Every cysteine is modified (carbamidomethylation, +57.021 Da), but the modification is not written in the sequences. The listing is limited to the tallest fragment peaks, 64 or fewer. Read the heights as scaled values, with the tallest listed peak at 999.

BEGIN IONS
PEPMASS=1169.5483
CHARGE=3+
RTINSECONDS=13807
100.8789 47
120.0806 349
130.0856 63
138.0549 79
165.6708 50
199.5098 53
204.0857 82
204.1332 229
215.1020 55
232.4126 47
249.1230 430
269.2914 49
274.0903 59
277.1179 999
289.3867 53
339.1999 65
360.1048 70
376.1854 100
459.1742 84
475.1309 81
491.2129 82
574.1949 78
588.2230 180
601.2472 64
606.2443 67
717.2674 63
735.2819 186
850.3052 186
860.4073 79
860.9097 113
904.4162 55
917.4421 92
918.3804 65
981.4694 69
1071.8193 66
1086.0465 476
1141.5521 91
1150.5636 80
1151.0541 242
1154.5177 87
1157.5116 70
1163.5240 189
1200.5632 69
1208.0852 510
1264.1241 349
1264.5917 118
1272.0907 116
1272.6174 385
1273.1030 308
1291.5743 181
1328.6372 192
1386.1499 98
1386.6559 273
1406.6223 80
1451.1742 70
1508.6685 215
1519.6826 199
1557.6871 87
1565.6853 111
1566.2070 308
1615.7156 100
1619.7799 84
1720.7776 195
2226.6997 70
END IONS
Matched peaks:
204.1332	y2 +GK
1154.5177	y11
1291.5743	y12 +H
1406.6223	y13 +D
1519.6826	y14 +L
860.4073	y16++ +TV
1086.0465	y20++
1150.5636	y21++ +E
1208.0852	y22++ +D
1272.0907	y23++ +Q
1328.6372	y24++ +L
1386.1499	y25++ +D
1565.6853	y28++ +DDE
277.1179	b2 +FE
376.1854	b3 +V
491.2129	b4 +D
606.2443	b5 +D
735.2819	b6 +E
850.3052	b7 +D
130.0856	y1-NH3
1141.5521	y21-H2O++
588.2230	b5-H2O
717.2674	b6-H2O
249.1230	a2
1163.5240	parent-NH3+++
215.1020	int(VD)
339.1999	int(PLQ)
360.1048	int(DDE)
475.1309	int(DDED)
120.0806	imm F
860.9097	y16++ isotope
1386.6559	y25++ isotope
Top candidate: FEVDDEDLQDEPLQITVLDHDTYSANDAIGK as its M+1 isotope
Certainty: 0.75
Also possible: FEVDDEDLQ(deam)DEPLQITVLDHDTYSANDAIGK [0.15]
Protein: C2 domain-containing protein 5 (C2CD5, Q86YS7)
Species: Homo sapiens

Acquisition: Material from Homo sapiens was analysed. Tryptic peptide digest (20 ug), online 2D-RP/RPLC with first-dimension fractions concatenated or not, 10 fractions alternating between two trap/analytical columns, 360 min gradients, Q Exactive LC-MS/MS. Sample conditions: fraction: 01. Enzyme: trypsin. Fragmentation mode: HCD.